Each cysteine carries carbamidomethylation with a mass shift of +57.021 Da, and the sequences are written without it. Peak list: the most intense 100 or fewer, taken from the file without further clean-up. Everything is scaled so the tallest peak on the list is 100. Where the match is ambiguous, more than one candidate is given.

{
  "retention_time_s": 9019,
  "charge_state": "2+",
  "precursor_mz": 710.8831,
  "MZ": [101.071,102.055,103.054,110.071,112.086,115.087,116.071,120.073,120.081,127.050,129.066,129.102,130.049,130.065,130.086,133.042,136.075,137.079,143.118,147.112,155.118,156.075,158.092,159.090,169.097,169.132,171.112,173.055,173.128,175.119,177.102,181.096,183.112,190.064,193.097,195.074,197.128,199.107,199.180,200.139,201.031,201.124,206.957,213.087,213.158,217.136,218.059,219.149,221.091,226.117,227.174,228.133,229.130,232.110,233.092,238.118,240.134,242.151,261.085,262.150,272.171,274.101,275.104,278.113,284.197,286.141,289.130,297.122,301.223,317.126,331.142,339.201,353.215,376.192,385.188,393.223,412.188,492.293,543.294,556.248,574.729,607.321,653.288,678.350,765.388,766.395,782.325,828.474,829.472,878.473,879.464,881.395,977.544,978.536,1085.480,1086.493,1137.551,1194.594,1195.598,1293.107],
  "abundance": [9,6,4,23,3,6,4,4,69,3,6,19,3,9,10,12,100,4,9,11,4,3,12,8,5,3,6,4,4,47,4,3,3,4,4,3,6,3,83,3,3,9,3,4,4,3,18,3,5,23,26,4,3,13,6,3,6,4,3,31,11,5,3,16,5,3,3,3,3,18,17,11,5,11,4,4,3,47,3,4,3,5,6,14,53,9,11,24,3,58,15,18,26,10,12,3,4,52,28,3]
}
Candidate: IIGCVLSADVFAR
Probability: 0.99
PTMs: only the fixed ones
Monoisotopic mass: 1419.7544 Da
Cleavages seen: 10 of 12
Source protein: Methionine--tRNA ligase, cytoplasmic (MARS1, P56192)
Protein positions: 284-296
Organism: Homo sapiens
Measured neutral mass: 1419.752 Da
Order not fixed by the main ion series: F11-A12
Matched peaks: 175.119 = y1, 393.223 = y3, 492.293 = y4, 607.321 = y5, 678.350 = y6, 765.388 = y7, 878.473 = y8, 977.544 = y9, 1137.551 = y10, 1194.594 = y11, 227.174 = b2, 284.197 = b3, 543.294 = b5, 158.092 = y1-NH3, 229.130 = y2-NH3, 376.192 = y3-NH3, 199.180 = a2, 143.118 = int. IG-CO, 171.112 = int. IG, 173.128 = int. LS-CO, 183.112 = int. LS-H2O, 190.064 = int. GC-CO, 201.124 = int. LS, 213.158 = int. VL, 218.059 = int. GC, 274.101 = int. SAD, 286.141 = int. ADV, 317.126 = int. GCV, 331.142 = int. IGC, 112.086 = imm R-NH3, 120.081 = imm F, 133.042 = imm C(cam), 766.395 = y7 isotope, 1195.598 = y11 isotope

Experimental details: Species: Homo sapiens. The sample: strain: HUVEC (primary human umbilical vein endothelial cells); material: endothelial cells; treatment: interleukin 1-beta; extract: nuclear protein fraction; method: label-free DDA, Q Exactive. Fragmentation type: HCD.